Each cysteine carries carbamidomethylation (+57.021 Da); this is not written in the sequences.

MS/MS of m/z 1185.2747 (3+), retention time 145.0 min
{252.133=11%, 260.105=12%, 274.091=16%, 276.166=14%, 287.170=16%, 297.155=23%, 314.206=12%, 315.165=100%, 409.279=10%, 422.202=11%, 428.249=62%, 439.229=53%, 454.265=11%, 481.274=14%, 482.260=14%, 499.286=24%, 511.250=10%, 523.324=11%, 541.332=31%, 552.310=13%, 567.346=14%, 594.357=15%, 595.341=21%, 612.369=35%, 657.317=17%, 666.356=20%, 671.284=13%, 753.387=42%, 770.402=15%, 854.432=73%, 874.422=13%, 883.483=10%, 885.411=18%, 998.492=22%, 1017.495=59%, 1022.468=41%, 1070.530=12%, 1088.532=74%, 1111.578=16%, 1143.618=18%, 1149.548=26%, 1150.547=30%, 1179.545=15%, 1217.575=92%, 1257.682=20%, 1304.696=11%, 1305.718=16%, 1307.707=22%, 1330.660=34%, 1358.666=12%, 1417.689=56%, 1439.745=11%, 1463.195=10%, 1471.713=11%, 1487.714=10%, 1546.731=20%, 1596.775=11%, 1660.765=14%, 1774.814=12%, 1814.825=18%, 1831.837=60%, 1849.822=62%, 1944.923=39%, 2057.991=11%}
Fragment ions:
b(3)	315.165
y(10)	1217.575
y(9)	1088.532
y(7)	854.432
b(4)	428.249
y(16)	1831.837
y(8)	1017.495
y(12)	1417.689
y(3)	439.229
y(6)	753.387
y(17)	1944.923
b(6)	612.369
y(11)	1330.660
b(5)	541.332
b(3)-H2O	297.155
b(6)-NH3	595.341
y(13)	1546.731
y(5)	666.356
y(16)-NH3	1814.825
y(11)-NH3 2+	657.317
a(3)	287.170
b(6)-H2O	594.357
y(14)	1660.765
y(2)	276.166
y(4)	552.310
y(15)	1774.814
y(9)-H2O	1070.530
internal SLL	314.206
y(18)	2057.991
b(5)-H2O	523.324
y(3)-NH3	422.202
y(27) 2+	1471.713
y(27)-NH3 2+	1463.195
What it could be:
#1 NSLLLAPMPTASTAQILGNNESIEAYTSNIYTR, probability 0.90
Precursor mass error: +7.1 ppm
Explained intensity: 67%
Bonds covered: 21 of 32
Species: Sparus aurata
Neutral mass: 3552.802 Da
Stretches of unproven order: N1-L3, P7-Q15, T32-R33

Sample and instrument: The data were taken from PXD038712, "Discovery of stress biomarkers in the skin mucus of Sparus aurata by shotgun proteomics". The sample material stems from Sparus aurata. Proteolysis: trypsin. The instrument was Q Exactive.